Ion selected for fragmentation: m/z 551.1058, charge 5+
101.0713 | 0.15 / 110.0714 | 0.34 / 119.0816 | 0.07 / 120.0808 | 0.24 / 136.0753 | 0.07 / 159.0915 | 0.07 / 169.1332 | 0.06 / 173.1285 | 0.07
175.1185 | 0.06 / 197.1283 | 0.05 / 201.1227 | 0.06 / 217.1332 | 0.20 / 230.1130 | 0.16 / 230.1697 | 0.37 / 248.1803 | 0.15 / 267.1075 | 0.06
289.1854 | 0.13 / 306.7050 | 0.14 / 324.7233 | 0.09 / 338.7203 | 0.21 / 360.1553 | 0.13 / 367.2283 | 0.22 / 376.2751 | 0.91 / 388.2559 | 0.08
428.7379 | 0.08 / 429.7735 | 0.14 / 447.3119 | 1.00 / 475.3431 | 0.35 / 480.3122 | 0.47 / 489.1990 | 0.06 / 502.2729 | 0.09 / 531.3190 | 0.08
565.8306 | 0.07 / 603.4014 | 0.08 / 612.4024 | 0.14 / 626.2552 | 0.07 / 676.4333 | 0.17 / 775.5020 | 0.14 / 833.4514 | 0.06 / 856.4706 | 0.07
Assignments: 376.2751 is y1 +K(+229.16) | 447.3119 is y2 +A | 603.4014 is y4 +GV | 833.4514 is y6 +DD | 367.2283 is b1 +(+229.16)-H | 480.3122 is b2 +I | 289.1854 is b3++ +P | 676.4333 is b4 +V | 338.7203 is b4++ | 775.5020 is b5 +V | 388.2559 is b5++ | 531.3190 is b8++ +TQG | 429.7735 is b6-H2O++ | 565.8306 is b9-H2O++ | 169.1332 is int(PV-CO) | 173.1285 is int(VT-CO) | 197.1283 is int(PV) | 201.1227 is int(VT) | 230.1130 is int(TQ) | 101.0713 is imm. Q | 110.0714 is imm. H | 230.1697 is intact tag
Sequences that fit:
1) (+229.16)-HIPVVTQGSNVQSLTQDDGVAK(+229.16) - 90%
Modifications: a TMT 6/10/11-plex tag on the N-terminus and a TMT 6/10/11-plex tag on K22; Bonds covered: 10 of 21; Protein match: Complement C3 (C3, Q2UVX4); Position in protein: 385-406; Observed mass: 2750.493 Da

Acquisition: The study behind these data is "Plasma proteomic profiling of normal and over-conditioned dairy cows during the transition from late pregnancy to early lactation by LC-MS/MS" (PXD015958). Sample source (organism): Bos taurus. Sample conditions: strain: Holstein; material: blood plasma. Proteolysis: trypsin. Instrument of acquisition: Q Exactive Plus.